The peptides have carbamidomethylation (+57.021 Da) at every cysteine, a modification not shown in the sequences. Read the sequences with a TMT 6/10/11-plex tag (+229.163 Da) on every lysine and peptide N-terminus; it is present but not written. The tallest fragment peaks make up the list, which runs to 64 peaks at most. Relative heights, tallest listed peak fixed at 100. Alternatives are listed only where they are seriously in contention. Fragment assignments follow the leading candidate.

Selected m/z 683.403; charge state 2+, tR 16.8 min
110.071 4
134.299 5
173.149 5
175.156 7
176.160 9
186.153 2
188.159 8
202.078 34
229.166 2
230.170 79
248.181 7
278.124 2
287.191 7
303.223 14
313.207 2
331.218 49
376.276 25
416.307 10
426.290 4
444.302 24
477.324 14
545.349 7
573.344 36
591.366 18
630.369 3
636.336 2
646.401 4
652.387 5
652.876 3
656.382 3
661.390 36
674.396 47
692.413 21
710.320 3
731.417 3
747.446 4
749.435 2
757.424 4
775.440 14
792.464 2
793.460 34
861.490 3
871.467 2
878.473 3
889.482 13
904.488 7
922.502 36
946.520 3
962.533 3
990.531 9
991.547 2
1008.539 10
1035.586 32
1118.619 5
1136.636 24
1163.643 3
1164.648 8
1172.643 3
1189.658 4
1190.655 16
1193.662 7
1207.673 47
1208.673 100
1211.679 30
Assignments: 376.276 y1 +K | 477.324 y2 +T | 591.366 y3 +N | 692.413 y4 +T | 793.460 y5 +T | 922.502 y6 +E | 1035.586 y7 +I | 331.218 b1 +T | 444.302 b2 +I | 573.344 b3 +E | 674.396 b4 +T | 775.440 b5 +T | 889.482 b6 +N | 990.531 b7 +T | 904.488 y6-H2O | 426.290 b2-H2O | 656.382 b4-H2O | 757.424 b5-H2O | 871.467 b6-H2O | 303.223 a1 | 416.307 a2 | 545.349 a3 | 646.401 a4 | 747.446 a5 | 861.490 a6 | 962.533 a7 | 230.170 intact tag
Proposed sequence: TIETTNTK
Reliability: 99%
Mods: only the fixed ones
Chemical formula: C53[13C]8H106N12[15N]2O20
Calculated monoisotopic mass: 1364.7917 Da
Explained intensity: 55%
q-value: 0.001
Source protein: ATP-binding cassette domain-containing protein (EU348_13405, A0A411DP97)
Order taken from the database: none

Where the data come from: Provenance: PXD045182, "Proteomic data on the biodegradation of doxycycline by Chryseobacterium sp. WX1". In terms of species, the sample is from Chryseobacterium sp. P567. Enzyme used for proteolysis: trypsin. Recorded with HCD fragmentation (instrument: Orbitrap Exploris 480).